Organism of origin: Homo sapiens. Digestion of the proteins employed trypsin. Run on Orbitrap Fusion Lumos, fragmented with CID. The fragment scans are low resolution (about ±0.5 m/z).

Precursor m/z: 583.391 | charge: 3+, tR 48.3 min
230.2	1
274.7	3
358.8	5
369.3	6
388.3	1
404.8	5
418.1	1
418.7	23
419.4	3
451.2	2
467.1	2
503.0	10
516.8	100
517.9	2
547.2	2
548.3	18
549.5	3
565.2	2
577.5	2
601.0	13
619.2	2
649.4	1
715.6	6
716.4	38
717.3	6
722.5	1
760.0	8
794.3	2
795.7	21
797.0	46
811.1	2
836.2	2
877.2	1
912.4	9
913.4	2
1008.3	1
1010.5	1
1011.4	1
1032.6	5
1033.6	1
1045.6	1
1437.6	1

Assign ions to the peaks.
516.8 b4++, 716.4 y4, 418.7 b2++, 548.3 y2, 601.0 b6++, 912.4 y6, 717.3 y4 13C, 369.3 b1++, 358.8 y4++, 1032.6 b4, 274.7 y2++, 565.2 b5++, 451.2 y1, 913.4 y6 13C, 1033.6 b4 13C

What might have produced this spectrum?
[TMTpro]-K[TMTpro]VPVPAPK[TMTpro] - confident

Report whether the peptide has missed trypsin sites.
1 (after K1).

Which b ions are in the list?
b1, b2, b4, b5 and b6.

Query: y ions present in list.
y1, y2, y4 and y6.

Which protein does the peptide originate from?
Titin (TTN, Q8WZ42), residues 10971 to 10978.